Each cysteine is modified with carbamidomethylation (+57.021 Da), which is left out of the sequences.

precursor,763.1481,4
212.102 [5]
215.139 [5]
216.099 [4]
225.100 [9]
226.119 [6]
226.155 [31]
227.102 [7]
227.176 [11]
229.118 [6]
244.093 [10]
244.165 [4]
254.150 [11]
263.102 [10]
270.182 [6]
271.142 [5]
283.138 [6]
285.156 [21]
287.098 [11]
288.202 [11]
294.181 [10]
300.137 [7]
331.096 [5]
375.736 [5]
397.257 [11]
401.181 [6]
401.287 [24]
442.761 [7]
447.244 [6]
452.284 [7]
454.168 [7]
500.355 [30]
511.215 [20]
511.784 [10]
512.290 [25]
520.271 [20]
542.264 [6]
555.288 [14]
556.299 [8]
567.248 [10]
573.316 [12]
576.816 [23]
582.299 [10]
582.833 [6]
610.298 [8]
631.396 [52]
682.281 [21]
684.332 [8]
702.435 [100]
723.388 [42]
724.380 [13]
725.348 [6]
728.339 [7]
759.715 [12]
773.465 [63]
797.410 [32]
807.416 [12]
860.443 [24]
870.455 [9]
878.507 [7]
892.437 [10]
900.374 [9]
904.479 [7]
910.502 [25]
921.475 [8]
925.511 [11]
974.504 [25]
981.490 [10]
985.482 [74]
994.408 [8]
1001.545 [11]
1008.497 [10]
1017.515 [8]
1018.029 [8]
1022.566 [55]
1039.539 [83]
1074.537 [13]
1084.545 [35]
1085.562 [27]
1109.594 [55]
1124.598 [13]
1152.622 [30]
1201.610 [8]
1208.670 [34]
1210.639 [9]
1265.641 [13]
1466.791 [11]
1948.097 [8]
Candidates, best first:
* ATRPEELLELLGGSHDLDSNQAAMVLIR with an M+1 precursor (prob. 0.85)
Explained intensity: 46%; Cleavages seen: 17 of 27; Protein match: FAST kinase domain-containing protein 4 (TBRG4, Q969Z0); Location: 79-106; Observed mass: 3048.563 Da (M+1 peak); Residues whose order the peaks leave open: A1-E5, G12-S14, D16-S19, I27-R28
Peak annotations: 225.100: int(SH), 227.102: int(PE), 227.176: int(LL), 229.118: int(DL), 271.142: int(QAA), 288.202: y2, 401.181: int(SNQA), 401.287: y3, 442.761: y8-NH3^2, 447.244: b8-NH3^2, 500.355: y4, 520.271: b9^2, 555.288: b5, 576.816: b10^2, 631.396: y5, 684.332: b6, 702.435: y6, 723.388: y13^2, 773.465: y7, 797.410: b7, 892.437: y17^2, 910.502: b8, 1008.497: b19-H2O^2, 1017.515: b19^2, 1039.539: b9, 1074.537: b20^2, 1085.562: y10-NH3, 1152.622: b10, 1466.791: b14

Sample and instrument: Sample: Homo sapiens. Sample details: material: colon mucosa biopsy; clinical group: rheumatoid arthritis, gastrointestinal healthy; method: label-free LC-MS/MS, Q Exactive Plus, positive DDA. The sample was digested using trypsin. Fragmented using HCD.